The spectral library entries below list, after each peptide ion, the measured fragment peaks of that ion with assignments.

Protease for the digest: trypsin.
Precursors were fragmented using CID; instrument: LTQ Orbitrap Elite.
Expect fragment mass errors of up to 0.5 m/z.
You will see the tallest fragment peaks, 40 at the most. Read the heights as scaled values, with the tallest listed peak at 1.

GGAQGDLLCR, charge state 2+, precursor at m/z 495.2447
676.42 1.00 (y(6)+),
486.16 0.57,
486.87 0.47,
677.40 0.40 (y(6)+ M+1),
402.82 0.38 (y(7)++),
278.13 0.31 (y(2)+),
438.42 0.30 (y(8)++),
314.18 0.27 (b(4)+),
409.34 0.26,
391.24 0.26 (y(3)+),
704.37 0.24,
619.42 0.23 (y(5)+),
504.30 0.19 (y(4)+),
477.46 0.19,
485.14 0.17,
393.83 0.17,
482.14 0.17,
476.38 0.15,
352.90 0.15,
712.42 0.14 (b(8)+),
429.93 0.13,
638.56 0.12,
478.40 0.11,
186.04 0.11 (b(3)+),
599.37 0.11 (b(7)+),
804.46 0.11 (y(7)+),
284.18 0.11,
386.48 0.10,
487.93 0.10,
468.37 0.09,
705.41 0.09,
620.45 0.09 (y(5)+ M+1),
200.07 0.08,
469.24 0.07,
713.39 0.07 (b(8)+ M+1),
678.38 0.07,
695.44 0.07 (b(8)-NH3+),
353.93 0.07,
387.44 0.07,
483.15 0.07
Probability: 99%

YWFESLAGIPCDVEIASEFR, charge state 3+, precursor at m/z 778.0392
633.49 1.00 (y(11)++),
1067.52 0.48 (b(9)+),
1068.52 0.33 (b(9)+ M+1),
976.80 0.30,
538.24 0.23 (y(4)+),
609.30 0.14 (y(5)+),
718.49 0.14 (y(13)++),
954.45 0.14 (b(8)+),
1265.62 0.14 (y(11)+),
634.30 0.14,
1049.48 0.13 (b(9)-H2O+),
977.60 0.12,
897.66 0.11,
722.38 0.10 (y(6)+),
760.38 0.10,
909.28 0.10,
910.16 0.10,
728.26 0.10,
851.45 0.10 (y(7)+),
898.46 0.09,
871.04 0.09,
761.39 0.08,
759.39 0.08,
1266.66 0.08 (y(11)+ M+1),
754.05 0.08 (y(14)++),
322.16 0.08,
825.70 0.07,
967.81 0.07,
843.41 0.07,
742.86 0.07,
689.73 0.07 (y(12)++),
727.02 0.07,
926.50 0.07 (a(8)+),
966.30 0.06,
925.55 0.06,
803.38 0.06,
842.41 0.06,
754.98 0.06,
853.76 0.06,
657.16 0.06
Probability: 99%